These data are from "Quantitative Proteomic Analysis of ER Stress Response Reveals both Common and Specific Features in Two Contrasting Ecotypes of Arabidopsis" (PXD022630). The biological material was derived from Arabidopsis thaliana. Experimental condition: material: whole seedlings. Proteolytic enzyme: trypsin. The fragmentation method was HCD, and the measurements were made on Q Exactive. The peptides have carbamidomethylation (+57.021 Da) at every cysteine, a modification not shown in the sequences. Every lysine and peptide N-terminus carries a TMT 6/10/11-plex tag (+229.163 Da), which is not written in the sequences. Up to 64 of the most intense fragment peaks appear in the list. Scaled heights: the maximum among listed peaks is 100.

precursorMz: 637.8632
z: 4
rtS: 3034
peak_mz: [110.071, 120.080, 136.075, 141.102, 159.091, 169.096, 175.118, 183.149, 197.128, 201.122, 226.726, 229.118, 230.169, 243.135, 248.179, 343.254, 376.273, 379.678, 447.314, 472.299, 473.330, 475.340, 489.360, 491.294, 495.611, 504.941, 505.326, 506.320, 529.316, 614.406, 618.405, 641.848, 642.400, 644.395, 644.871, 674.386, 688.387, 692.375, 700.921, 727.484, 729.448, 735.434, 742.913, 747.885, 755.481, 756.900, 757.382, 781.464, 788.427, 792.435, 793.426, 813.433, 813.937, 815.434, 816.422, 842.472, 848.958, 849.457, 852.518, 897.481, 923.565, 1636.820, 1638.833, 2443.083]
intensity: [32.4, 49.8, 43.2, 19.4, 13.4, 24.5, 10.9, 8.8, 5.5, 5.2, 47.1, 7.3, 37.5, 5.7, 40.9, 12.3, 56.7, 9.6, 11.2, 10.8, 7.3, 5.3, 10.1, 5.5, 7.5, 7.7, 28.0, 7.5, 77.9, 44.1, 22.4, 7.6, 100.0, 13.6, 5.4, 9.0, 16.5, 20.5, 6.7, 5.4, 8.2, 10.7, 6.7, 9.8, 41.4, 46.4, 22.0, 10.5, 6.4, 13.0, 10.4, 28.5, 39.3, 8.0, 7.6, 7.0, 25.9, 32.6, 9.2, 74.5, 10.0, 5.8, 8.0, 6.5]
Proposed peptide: none found
Neutral mass: 2547.424 Da